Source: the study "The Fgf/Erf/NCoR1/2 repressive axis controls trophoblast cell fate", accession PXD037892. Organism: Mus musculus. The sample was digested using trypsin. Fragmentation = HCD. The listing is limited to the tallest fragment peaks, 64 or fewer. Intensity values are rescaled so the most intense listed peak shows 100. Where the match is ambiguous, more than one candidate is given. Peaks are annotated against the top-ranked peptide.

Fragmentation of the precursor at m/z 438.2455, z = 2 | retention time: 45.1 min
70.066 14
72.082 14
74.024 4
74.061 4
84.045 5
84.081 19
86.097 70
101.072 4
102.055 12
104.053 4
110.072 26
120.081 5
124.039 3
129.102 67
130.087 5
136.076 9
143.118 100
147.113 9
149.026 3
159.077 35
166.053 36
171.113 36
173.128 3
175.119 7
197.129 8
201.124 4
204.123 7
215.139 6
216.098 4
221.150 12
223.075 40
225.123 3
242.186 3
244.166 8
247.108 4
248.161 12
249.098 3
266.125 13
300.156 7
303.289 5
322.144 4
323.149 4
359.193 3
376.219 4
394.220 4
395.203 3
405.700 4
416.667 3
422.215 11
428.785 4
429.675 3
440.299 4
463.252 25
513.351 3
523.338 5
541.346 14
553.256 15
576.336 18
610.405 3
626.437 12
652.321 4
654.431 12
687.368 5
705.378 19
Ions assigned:
  147.113 y1 +K
  248.161 y2 +T
  376.219 y3 +Q
  463.252 y4 +S
  576.336 y5 +L
  705.378 y6 +E
  171.113 b2 +GL
  300.156 b3 +E
  129.102 y1-H2O
  130.087 y1-NH3
  359.193 y3-NH3
  687.368 y6-H2O
  143.118 a2
  74.061 imm. T
  84.045 imm. E-H2O
  84.081 imm. K-NH3
  86.097 imm. L/I
  101.072 imm. Q
  102.055 imm. E
Proposed peptides:
#1 GLELSQTK (99%)
Mods: none
Calculated mass: 874.4760 Da
Share of listed intensity explained: 52%
Bonds covered: 6 of 7
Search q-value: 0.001
Species: Mus musculus
Precursor neutral mass: 874.476 Da
Residues the ladder does not order: G1-L2